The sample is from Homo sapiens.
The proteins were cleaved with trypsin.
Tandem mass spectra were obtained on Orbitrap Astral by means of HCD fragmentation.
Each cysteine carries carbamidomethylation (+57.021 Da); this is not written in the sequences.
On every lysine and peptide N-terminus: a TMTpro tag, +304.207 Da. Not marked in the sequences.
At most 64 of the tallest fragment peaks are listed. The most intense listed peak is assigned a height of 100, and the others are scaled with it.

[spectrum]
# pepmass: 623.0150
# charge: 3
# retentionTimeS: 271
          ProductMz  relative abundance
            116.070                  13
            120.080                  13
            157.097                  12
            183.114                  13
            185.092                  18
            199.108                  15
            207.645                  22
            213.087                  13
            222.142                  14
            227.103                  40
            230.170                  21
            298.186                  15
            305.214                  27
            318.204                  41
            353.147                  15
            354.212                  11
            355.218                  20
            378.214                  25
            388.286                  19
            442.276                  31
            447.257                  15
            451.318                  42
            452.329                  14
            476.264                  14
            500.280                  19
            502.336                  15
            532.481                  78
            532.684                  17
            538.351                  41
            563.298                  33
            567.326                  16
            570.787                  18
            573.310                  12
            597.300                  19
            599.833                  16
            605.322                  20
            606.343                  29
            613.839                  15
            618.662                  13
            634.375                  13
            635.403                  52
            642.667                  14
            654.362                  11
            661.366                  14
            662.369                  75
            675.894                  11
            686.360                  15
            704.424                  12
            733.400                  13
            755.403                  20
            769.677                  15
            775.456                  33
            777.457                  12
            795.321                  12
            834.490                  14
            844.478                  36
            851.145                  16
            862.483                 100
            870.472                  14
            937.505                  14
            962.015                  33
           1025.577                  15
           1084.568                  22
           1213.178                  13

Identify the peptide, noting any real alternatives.
EEVLSPEGSPSK [very strong, 99%]

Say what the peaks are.
451.318: y1+; 538.351: y2+; 635.403: y3+; 318.204: y3++; 563.298: b2+; 662.369: b3+; 775.456: b4+; 862.483: b5+; 704.424: y4-H2O+; 844.478: b5-H2O+; 634.375: a3+; 834.490: a5+; 305.214: cleaved tag